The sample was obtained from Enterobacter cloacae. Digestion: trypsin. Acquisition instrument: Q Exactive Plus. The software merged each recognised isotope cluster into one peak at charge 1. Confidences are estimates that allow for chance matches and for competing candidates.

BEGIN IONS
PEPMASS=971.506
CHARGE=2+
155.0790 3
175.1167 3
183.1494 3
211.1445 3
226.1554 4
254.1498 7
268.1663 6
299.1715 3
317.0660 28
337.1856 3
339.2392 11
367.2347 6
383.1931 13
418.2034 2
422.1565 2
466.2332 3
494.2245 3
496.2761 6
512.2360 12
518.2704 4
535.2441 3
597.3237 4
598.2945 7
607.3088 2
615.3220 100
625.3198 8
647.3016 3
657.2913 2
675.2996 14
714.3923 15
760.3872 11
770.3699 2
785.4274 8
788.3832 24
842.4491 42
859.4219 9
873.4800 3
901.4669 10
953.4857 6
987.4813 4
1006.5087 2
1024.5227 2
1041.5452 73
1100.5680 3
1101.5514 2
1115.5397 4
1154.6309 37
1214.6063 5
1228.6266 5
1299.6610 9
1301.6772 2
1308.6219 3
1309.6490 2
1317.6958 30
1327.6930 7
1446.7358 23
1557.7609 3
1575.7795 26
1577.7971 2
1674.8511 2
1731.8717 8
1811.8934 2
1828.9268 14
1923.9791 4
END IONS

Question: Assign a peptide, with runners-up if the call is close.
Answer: LPGVEEYIAQGAVPGGTQR
ID confidence: confident, 99%
Alternative assignments: none in contention

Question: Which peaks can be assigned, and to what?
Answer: 615.3220 [y6], 1041.5452 [y11], 842.4491 [y9], 1154.6309 [y12], 1317.6958 [y13], 1575.7795 [y15], 788.3832 [b7], 1446.7358 [y14], 714.3923 [y7], 675.2996 [internal-PGVEEY], 1828.9268 [y18], 383.1931 [internal-PGVE], 512.2360 [internal-PGVEE], 760.3872 [a7], 339.2392 [a4], 901.4669 [b8], 785.4274 [y8], 625.3198 [b6], 1731.8717 [y17], 254.1498 [internal-PGV], 1327.6930 [b13], 598.2945 [y6-NH3], 367.2347 [b4], 953.4857 [y10-NH3], 268.1663 [b3], 496.2761 [b5], 1228.6266 [b12], 518.2704 [y5], 597.3237 [a6], 175.1167 [y1], 183.1494 [a2], 1100.5680 [b10], 1557.7609 [y15-H2O], 535.2441 [internal-EEYI], 211.1445 [b2], 607.3088 [b6-H2O], 770.3699 [b7-H2O], 422.1565 [internal-EEY], 1674.8511 [y16], 1811.8934 [y18-NH3], 1024.5227 [y11-NH3]